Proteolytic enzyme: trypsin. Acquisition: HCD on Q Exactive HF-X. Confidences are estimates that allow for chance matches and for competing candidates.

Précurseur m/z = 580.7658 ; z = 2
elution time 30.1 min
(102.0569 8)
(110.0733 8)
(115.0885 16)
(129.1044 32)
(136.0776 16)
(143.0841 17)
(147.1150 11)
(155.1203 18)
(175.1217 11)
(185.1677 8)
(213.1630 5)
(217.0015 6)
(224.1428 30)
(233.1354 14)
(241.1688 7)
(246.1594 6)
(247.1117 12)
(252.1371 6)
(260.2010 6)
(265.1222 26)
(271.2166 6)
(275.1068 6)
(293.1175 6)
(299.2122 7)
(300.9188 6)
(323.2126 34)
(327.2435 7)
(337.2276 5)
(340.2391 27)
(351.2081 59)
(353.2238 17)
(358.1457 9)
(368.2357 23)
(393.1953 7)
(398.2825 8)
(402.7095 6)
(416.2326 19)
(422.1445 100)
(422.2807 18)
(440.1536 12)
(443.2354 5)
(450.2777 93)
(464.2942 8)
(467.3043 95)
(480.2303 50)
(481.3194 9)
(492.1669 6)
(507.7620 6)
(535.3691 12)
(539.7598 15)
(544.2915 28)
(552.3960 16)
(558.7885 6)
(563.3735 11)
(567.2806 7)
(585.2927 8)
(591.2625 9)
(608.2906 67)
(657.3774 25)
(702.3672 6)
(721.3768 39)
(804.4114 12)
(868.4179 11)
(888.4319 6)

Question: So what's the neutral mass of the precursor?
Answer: Evaluating 2 × (m/z − 1.00728) gives 1159.517 Da.

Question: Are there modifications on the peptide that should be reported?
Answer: The answer is yes: oxidation on M3 and oxidation on M7.

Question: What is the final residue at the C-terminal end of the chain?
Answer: R, that is, arginine.

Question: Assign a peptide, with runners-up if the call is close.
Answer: {"EYM(+15.99)IQSM(+15.99)AR": "99%"}

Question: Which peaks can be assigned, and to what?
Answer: 102.06 a1, 136.08 imm(Y), 175.12 y1, 246.16 y2, 265.12 a2, 275.11 b2-18, 293.12 b2, 393.20 y3, 416.23 y4-64, 422.14 b3-18, 440.15 b3, 480.23 y4, 544.29 y5-64, 591.26 y5-17, 608.29 y5, 657.38 y6-64, 721.38 y6, 804.41 y7-64, 868.42 y7

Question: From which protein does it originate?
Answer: Queuine tRNA-ribosyltransferase (tgt, A0A1D2LQ71, Brochothrix thermosphacta), residues 159 to 167.

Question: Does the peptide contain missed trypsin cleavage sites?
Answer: There are none.

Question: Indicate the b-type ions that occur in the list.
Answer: b2 and b3.

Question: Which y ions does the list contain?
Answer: y1, y2, y3, y4, y5, y6 and y7.